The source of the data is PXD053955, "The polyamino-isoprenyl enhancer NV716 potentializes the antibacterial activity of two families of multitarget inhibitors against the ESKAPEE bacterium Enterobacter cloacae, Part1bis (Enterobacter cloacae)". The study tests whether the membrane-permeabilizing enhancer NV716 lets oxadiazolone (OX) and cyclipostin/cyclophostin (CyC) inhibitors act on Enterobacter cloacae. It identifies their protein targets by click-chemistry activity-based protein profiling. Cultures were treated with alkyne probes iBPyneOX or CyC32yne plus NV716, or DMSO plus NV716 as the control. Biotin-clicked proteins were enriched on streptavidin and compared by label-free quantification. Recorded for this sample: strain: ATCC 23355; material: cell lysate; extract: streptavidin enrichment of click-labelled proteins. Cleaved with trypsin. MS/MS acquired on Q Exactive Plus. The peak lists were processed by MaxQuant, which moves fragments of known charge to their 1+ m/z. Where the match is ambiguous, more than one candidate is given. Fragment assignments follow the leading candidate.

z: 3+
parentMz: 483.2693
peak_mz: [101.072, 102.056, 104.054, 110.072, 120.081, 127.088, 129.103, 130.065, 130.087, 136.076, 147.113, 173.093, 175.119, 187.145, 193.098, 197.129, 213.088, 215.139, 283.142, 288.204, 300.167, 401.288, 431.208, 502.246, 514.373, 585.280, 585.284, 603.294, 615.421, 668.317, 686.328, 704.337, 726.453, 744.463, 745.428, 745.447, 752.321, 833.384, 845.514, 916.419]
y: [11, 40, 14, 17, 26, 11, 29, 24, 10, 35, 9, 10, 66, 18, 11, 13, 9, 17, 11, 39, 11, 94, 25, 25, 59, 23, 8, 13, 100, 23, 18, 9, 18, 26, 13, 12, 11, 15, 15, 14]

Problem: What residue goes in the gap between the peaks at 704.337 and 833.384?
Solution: Delta = 129.047; match: glutamate (E) (residue mass 129.043).

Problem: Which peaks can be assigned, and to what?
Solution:
615.421 y(5)
401.288 y(3)
175.119 y(1)
514.373 y(4)
102.056 immonium E
288.204 y(2)
744.463 y(6)
502.246 b(5)
431.208 b(4)
585.280 b(6)-H2O
686.328 b(7)-H2O
726.453 y(6)-H2O
187.145 int(TL-CO)
215.139 int(TL)
833.384 b(8)
845.514 y(7)
104.054 immonium M
916.419 b(9)-H2O
603.294 b(6)
197.129 int(TL-H2O)
300.167 b(3)
283.142 b(3)-NH3
173.093 int(AT)
704.337 b(7)

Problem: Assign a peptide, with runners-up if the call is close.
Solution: KGNMATTETLLIR, probability 99%

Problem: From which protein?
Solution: Fructose-1,6-bisphosphatase (TUM16652_00750, A0ABD0BJ05), residues 297 to 309; it is shared, with other genes numbering 2.